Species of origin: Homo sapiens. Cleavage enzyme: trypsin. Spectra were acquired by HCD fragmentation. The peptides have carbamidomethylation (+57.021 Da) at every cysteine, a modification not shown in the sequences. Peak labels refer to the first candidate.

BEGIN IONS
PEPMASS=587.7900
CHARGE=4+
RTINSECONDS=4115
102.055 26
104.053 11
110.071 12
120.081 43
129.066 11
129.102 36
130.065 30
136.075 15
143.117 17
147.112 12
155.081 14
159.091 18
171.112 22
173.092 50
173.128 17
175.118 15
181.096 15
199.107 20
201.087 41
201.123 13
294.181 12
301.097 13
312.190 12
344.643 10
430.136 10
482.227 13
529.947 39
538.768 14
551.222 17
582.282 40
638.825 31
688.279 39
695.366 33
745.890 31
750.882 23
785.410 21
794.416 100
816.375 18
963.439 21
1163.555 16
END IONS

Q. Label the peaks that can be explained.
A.
y1+ 175.118
y4+ 551.222
y5+ 688.279
y5++ 344.643
y6+ 816.375
y7+ 963.439
y7++ 482.227
y8++ 538.768
y9+ 1163.555
y9++ 582.282
y10++ 638.825
y11++ 695.366
y12++ 745.890
y13++ 794.416
y13+++ 529.947
b2+ 201.087
y13-H2O++ 785.410
a2+ 173.092
PT-CO internal 171.112
SI-CO internal 173.128
PT-H2O internal 181.096
PT internal 199.107
SI internal 201.123
IPT-H2O internal 294.181
IPT internal 312.190
E immonium 102.055
H immonium 110.071
F immonium 120.081

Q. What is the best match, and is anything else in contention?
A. AEECASIPTLLSLFKHECSR
Reliability: 99%

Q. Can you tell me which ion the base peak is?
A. What appears at m/z 794.416 is y13++, namely the last 13 residues (PTLLSLFKHECSR), charge 2+.

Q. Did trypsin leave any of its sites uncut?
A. 1 left uncut: after K15.

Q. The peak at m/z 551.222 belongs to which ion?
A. The peak at m/z 551.222 is y4+: the last 4 residues (ECSR), charge 1+.

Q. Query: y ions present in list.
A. y1, y4, y5, y6, y7, y8, y9, y10, y11, y12 and y13.